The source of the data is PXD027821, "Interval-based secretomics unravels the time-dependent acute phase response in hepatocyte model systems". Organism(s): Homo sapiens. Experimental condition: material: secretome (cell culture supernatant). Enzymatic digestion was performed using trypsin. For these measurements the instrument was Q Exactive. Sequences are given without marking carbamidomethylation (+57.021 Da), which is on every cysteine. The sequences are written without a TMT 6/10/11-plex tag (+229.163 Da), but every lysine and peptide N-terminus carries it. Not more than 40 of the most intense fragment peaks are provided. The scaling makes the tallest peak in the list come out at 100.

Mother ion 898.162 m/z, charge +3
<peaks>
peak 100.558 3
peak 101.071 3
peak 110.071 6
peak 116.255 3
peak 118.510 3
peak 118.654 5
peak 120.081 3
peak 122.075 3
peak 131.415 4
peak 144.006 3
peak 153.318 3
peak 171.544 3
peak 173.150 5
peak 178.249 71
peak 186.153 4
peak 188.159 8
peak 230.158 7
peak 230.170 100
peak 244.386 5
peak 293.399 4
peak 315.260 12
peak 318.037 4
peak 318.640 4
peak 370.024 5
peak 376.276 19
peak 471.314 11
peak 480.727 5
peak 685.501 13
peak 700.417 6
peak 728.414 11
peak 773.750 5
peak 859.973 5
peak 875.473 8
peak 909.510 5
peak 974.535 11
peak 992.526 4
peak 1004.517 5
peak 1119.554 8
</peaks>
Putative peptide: LQQEFEDKLEVEQQNK
Estimated probability: 0.99
Modifications: only the fixed ones; Monoisotopic mass: 2691.4688 Da; Cleavages seen: 8 of 15; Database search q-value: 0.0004; Protein: Unconventional myosin-XVIIIa (MYO18A, Q92614); Organism: Homo sapiens; Order taken from the database: L1-Q2, Q3-E4, K8-E10, E12-N15
Fragment ions:
imm(Q): 101.071
imm(F): 120.081
intact tag: 230.170
a1: 315.260
y1: 376.276
b2: 471.314
a4: 700.417
b4: 728.414
b10(2+): 859.973
b5: 875.473
b11(2+): 909.510
y6: 974.535
b6: 1004.517
b7: 1119.554